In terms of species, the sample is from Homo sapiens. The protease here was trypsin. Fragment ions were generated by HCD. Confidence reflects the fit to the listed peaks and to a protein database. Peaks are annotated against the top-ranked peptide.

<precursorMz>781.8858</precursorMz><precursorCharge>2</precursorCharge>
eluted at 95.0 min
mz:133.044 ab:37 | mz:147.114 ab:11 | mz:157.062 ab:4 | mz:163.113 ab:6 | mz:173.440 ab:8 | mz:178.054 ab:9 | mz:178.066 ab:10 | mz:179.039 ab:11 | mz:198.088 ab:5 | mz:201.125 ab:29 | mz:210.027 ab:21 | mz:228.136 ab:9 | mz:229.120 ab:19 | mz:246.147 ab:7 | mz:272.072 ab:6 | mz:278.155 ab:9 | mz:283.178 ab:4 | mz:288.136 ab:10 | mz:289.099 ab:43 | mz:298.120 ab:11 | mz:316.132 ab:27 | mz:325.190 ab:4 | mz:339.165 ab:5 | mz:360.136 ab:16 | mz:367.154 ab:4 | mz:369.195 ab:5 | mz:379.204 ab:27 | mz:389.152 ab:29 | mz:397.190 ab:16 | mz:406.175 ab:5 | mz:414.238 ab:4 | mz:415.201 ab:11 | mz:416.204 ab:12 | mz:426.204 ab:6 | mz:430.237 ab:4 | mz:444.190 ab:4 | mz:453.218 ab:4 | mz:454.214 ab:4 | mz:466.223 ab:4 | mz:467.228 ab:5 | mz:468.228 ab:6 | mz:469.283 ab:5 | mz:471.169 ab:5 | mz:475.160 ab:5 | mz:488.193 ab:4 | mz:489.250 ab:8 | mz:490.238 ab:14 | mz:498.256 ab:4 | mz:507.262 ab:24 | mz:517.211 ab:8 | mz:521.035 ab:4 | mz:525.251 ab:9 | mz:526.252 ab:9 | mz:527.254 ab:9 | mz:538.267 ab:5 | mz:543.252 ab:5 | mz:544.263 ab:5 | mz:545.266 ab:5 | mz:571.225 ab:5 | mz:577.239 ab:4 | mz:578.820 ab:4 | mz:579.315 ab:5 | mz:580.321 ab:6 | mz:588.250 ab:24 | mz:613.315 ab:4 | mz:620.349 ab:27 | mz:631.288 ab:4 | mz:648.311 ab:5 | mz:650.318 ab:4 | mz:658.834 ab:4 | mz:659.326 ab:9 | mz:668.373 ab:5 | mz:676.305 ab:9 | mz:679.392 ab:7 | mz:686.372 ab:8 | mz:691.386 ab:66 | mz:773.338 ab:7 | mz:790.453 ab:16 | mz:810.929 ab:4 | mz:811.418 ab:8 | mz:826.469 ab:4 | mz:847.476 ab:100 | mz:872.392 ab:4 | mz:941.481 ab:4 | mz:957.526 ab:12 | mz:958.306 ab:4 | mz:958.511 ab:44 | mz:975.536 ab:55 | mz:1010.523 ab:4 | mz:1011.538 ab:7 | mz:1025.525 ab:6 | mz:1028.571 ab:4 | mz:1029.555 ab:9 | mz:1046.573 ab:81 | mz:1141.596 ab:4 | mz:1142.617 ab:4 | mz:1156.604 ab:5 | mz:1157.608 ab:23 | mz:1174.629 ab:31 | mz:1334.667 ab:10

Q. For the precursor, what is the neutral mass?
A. Multiplying (m/z − 1.00728) by 2 gives a neutral mass of 1561.757 Da.

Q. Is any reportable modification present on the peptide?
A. Yes, it has carbamidomethylation on C3.

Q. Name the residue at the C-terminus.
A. K (lysine).

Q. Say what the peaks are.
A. 147.114: y1 +K, 278.155: y2 +M, 379.204: y3 +T, 507.262: y4 +Q, 620.349: y5 +L, 691.386: y6 +A, 790.453: y7 +V, 847.476: y8 +G, 975.536: y9 +Q, 1046.573: y10 +A, 1174.629: y11 +Q, 1334.667: y12 +C[Carbamidomethyl], 229.120: b2 +DL, 389.152: b3 +C[Carbamidomethyl], 517.211: b4 +Q, 588.250: b5 +A, 773.338: b7 +QG, 872.392: b8 +V, 489.250: y4-H2O, 490.238: y4-NH3, 957.526: y9-H2O, 958.511: y9-NH3, 1028.571: y10-H2O, 1029.555: y10-NH3, 1157.608: y11-NH3, 578.820: y11-H2O++, 658.834: y12-H2O++, 659.326: y12-NH3++, 571.225: b5-NH3, 201.125: a2, 228.136: int GVA, 289.099: int C[Carbamidomethyl]Q, 360.136: int C[Carbamidomethyl]QA, 414.238: int ALQT, 488.193: int C[Carbamidomethyl]QAQ, 133.044: immonium C(cam)

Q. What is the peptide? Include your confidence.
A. DLC[Carbamidomethyl]QAQGVALQTMK 99%